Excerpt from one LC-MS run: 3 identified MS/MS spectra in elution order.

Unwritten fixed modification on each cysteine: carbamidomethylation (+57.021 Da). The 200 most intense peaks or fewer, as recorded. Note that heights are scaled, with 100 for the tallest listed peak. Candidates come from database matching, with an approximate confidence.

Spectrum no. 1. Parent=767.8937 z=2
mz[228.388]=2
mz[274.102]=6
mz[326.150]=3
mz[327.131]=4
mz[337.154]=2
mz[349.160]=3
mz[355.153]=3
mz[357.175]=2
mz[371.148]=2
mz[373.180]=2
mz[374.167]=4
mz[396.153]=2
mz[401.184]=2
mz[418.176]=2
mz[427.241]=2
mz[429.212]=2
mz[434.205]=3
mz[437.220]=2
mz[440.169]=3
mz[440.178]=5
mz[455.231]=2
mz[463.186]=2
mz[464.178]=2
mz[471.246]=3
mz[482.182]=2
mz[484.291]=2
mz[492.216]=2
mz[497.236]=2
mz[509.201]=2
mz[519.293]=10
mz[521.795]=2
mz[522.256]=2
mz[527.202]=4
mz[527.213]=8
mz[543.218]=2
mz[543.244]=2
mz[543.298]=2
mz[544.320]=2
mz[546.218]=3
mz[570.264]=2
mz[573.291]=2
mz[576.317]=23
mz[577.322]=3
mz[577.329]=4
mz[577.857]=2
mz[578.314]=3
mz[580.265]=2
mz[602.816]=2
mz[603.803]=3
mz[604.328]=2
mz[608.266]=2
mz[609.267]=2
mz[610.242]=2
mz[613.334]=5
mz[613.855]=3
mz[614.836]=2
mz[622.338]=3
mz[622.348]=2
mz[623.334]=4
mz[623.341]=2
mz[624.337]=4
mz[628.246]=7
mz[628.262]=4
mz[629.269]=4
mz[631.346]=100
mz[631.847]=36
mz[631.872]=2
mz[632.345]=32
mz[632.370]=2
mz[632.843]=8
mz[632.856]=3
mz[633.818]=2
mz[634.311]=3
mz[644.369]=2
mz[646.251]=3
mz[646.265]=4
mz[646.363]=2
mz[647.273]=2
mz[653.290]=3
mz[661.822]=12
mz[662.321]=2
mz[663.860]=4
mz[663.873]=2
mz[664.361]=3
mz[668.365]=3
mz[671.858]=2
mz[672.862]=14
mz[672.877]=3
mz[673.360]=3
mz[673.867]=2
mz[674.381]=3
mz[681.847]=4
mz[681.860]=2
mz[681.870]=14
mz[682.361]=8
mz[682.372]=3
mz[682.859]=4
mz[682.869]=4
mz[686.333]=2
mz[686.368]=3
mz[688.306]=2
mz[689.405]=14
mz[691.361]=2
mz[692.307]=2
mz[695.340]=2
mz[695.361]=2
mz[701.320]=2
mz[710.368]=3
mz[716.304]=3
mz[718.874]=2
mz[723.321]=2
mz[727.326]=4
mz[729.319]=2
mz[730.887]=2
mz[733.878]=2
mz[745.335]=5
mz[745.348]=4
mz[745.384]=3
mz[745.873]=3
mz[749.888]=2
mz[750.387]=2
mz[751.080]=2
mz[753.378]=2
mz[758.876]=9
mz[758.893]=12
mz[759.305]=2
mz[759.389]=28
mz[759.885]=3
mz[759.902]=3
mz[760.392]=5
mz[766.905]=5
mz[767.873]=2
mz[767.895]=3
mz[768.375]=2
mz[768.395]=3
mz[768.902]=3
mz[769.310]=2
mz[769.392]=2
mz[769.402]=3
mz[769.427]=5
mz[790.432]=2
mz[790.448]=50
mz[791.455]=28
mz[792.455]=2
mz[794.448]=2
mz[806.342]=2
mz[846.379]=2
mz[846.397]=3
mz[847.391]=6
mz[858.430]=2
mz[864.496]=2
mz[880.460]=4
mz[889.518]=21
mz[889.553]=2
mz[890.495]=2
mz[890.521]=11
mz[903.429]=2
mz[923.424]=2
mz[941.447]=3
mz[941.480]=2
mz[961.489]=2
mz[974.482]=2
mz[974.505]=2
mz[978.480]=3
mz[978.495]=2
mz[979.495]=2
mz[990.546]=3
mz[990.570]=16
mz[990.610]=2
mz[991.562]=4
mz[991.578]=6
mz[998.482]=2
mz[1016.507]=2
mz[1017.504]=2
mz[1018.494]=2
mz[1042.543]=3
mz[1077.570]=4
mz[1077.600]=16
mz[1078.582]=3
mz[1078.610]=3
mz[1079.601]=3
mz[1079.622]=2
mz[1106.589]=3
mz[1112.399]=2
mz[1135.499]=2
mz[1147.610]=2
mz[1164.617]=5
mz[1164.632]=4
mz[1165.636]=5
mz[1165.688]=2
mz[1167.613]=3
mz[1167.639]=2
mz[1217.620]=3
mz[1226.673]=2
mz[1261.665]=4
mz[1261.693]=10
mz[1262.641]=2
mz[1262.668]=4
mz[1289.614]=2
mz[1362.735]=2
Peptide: GDTPSSTVTLGCLVK
Reliability: secure, 99%
Peaks accounted for: y12++ (631.346), y7 (790.448), y12++ isotope (631.847), y12++ 2nd isotope (632.345), y7 isotope (791.455), precursor-NH3++ (759.389), y5 (576.317), y8 (889.518), y9 (990.570), y10 (1077.600), y6 (689.405), y13++ (681.870), y13-H2O++ (672.862), precursor-H2O++ (758.893), y8 isotope (890.521), y12 (1261.693), y4 (519.293), y12++ 3rd isotope (632.843), b6-H2O (527.213), b3 (274.102), y9 isotope (991.578), b5-H2O (440.178), b8 (745.335), precursor-NH3++ 2nd isotope (760.392), y11 isotope (1165.636), b7-H2O (628.262), y13++ 2nd isotope (682.869), y11 (1164.632), b7 (646.265), b8-H2O (727.326), precursor++ (767.895), b9 (846.397), precursor++ isotope (768.395), y5 isotope (577.322), b10-H2O (941.447), y12-H2O++ (622.338), y13-H2O++ isotope (673.360), precursor++ 3rd isotope (769.402), precursor-NH3++ isotope (759.885), y10 isotope (1078.610), precursor++ 2nd isotope (768.902), y13++ isotope (682.372), y13 (1362.735), y13-H2O++ 2nd isotope (673.867), b11-H2O (998.482), b11 (1016.507), b7 isotope (647.273), int. PSSTVT (573.291), b11 isotope (1017.504), b13 (1289.614), y11-NH3 (1147.610), y10 2nd isotope (1079.622), y7 2nd isotope (792.455)

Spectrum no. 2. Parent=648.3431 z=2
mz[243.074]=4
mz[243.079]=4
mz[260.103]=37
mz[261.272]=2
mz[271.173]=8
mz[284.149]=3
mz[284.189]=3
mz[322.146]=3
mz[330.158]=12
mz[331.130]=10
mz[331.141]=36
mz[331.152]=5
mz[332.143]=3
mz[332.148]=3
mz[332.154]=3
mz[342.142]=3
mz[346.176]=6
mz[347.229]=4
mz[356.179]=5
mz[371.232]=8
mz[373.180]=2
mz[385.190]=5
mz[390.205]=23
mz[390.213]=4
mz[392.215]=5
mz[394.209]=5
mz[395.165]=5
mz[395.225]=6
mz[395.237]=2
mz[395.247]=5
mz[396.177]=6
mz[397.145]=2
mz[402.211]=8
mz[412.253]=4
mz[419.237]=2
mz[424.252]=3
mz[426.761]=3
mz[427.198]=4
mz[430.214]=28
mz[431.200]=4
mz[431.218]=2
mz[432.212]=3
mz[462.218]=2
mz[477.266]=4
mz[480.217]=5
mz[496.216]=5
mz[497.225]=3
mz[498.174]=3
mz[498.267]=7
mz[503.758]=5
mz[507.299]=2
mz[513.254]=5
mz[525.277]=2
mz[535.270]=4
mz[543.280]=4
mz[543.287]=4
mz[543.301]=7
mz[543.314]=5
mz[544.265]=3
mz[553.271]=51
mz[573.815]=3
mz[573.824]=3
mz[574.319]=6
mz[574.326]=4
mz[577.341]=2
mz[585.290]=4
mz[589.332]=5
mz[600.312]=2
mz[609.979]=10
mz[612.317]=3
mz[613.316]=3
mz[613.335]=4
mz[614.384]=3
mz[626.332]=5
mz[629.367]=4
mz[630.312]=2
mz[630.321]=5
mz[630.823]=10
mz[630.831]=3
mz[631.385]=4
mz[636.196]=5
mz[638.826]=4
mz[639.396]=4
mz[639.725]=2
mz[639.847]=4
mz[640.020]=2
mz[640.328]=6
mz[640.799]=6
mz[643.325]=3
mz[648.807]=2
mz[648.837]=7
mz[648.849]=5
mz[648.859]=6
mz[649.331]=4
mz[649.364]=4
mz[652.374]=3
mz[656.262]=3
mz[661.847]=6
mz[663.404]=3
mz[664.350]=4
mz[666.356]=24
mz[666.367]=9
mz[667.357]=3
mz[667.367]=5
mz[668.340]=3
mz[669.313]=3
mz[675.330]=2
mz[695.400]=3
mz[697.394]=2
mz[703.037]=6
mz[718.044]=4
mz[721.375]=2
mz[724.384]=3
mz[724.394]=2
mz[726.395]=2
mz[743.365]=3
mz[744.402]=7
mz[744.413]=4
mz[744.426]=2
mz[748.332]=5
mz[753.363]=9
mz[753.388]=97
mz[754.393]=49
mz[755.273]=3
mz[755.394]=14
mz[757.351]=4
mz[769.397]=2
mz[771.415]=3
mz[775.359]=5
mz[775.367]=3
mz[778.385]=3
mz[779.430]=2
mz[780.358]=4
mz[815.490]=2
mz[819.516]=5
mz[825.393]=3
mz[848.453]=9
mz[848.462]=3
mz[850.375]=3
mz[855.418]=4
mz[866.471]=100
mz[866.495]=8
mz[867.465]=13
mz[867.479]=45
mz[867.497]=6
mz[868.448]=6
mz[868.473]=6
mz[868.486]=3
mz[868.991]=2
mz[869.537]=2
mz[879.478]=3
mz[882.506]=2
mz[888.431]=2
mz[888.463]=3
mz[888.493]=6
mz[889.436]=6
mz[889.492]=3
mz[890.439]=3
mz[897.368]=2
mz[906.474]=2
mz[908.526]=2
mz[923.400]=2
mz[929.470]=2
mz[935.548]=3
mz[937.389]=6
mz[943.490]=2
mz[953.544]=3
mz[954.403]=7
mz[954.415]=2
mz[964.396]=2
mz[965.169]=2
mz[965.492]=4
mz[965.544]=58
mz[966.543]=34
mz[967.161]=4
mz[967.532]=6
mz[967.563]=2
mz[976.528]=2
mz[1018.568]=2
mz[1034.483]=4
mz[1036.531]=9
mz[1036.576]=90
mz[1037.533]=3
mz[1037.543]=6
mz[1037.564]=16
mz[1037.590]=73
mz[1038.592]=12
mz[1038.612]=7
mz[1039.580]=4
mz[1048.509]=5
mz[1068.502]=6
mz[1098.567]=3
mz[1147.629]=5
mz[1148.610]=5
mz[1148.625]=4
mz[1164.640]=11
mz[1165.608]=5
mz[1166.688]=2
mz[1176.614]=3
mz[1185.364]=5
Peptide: MQAVLSLYASGR
Reliability: secure, 99%
Peaks accounted for: y8 (866.471), y7 (753.388), y10 (1036.576), y9 (965.544), y5 (553.271), y7 isotope (754.393), y8 isotope (867.479), b2 (260.103), b3 (331.141), y9 isotope (966.543), b4 (430.214), y6 (666.356), y7 2nd isotope (755.394), y11 (1164.640), b5 (543.301), y11-NH3++ (574.319), b8-NH3 (889.436), b6 (630.321), y11-NH3 (1147.629), y4 (390.213), y11-NH3 isotope (1148.625), b2-NH3 (243.079), int. LSLY (477.266), y5-H2O (535.270), y11-H2O++ isotope (574.326), int. QAVL (412.253), y8-H2O (848.462), y11-H2O++ (573.824), b8-H2O (888.463), b3 isotope (332.143), y6 isotope (667.357), b6-H2O (612.317), b8-NH3 isotope (890.439), y4-NH3 (373.180), y10-H2O (1018.568), b7-NH3 (726.395), b4 isotope (431.218), b8 (906.474), b5-H2O (525.277)

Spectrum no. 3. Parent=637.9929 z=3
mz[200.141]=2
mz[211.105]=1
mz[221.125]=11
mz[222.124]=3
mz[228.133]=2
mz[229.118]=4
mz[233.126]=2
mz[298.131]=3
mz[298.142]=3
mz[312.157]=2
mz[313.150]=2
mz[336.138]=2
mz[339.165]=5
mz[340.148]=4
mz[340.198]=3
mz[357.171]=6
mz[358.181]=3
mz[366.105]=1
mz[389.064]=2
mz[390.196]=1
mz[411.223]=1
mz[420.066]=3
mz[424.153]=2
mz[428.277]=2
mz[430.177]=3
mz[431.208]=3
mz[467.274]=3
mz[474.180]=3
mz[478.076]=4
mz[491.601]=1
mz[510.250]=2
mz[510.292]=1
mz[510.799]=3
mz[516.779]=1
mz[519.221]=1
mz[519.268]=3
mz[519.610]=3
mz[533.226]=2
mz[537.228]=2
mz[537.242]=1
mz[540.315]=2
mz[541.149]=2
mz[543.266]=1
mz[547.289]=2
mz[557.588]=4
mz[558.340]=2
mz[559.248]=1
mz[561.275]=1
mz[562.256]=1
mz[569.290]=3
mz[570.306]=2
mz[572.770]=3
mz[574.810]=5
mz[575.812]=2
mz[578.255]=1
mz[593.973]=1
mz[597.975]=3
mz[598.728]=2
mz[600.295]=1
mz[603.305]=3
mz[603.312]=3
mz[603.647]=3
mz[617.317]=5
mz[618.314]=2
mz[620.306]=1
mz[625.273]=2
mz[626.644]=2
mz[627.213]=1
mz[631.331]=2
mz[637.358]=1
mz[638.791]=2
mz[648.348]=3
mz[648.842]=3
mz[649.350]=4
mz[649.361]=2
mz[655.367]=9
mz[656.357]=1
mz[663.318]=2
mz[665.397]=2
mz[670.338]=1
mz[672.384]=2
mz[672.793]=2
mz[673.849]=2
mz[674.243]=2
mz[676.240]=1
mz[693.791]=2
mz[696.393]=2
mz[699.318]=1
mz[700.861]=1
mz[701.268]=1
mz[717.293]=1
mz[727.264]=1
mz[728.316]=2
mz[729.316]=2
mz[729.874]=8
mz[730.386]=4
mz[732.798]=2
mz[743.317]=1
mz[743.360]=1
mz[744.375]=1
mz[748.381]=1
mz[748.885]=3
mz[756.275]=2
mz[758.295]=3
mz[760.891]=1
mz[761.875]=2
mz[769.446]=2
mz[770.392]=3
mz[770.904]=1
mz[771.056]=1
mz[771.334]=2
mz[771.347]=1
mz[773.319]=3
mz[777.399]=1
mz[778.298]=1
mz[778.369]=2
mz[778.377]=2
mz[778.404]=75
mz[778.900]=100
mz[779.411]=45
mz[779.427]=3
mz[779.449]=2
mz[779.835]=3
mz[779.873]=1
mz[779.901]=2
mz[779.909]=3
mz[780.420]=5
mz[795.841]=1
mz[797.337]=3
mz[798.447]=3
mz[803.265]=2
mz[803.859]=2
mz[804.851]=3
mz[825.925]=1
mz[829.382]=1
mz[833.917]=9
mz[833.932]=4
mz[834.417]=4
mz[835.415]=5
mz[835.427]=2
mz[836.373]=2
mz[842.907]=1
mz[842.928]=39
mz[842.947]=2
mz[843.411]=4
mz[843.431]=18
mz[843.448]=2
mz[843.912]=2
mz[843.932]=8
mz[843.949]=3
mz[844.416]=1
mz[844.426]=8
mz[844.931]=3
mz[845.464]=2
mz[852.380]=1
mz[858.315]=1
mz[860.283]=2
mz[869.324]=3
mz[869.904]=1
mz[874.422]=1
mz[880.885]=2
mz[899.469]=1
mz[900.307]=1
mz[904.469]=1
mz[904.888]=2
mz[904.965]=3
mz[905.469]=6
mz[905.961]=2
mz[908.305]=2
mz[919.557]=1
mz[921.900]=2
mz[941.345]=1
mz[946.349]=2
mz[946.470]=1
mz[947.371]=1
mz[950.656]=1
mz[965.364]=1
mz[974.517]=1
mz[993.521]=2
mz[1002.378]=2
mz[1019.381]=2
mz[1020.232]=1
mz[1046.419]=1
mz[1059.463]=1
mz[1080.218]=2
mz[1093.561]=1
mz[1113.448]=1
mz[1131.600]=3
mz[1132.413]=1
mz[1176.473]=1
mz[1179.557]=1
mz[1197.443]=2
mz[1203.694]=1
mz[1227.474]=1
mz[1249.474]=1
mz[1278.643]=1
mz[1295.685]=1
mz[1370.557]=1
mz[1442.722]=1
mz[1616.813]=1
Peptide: NLEPYFESFINNLRR
Reliability: probable, 90%
Peaks accounted for: y12++ isotope (778.900), y12++ (778.404), y13++ (842.928), y13++ isotope (843.431), y13-H2O++ (833.917), y5-NH3 (655.367), y11++ (729.874), y13++ 2nd isotope (843.932), b3 (357.171), b3-H2O (339.165), y9++ (574.810), y13-H2O++ isotope (834.417), b3-NH3 (340.148), y12+++ (519.268), y10++ (648.348), y9-NH3 (1131.600), int. EPYF (537.228), b2 (228.133), a2 (200.141), int. PYFESF (771.334), y5 (672.384), y4 (558.340), y8++ (510.292), y14++ (899.469), y10 (1295.685), y10-NH3 (1278.643), b2-NH3 (211.105)

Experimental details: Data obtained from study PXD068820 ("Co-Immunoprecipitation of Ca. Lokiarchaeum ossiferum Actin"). The sample analysed here came from Candidatus Lokiarchaeum ossiferum. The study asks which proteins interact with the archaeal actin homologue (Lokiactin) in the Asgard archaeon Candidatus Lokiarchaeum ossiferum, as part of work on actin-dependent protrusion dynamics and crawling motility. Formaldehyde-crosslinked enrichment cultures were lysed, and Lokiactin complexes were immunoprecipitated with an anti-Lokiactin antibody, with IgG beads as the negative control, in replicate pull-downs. Sample details: material: formaldehyde-crosslinked cell lysate; treatment: anti-Lokiactin antibody pull-down; extract: immunoprecipitation, on-bead digest. Enzymatic digestion was performed using trypsin. Data acquired on timsTOF HT.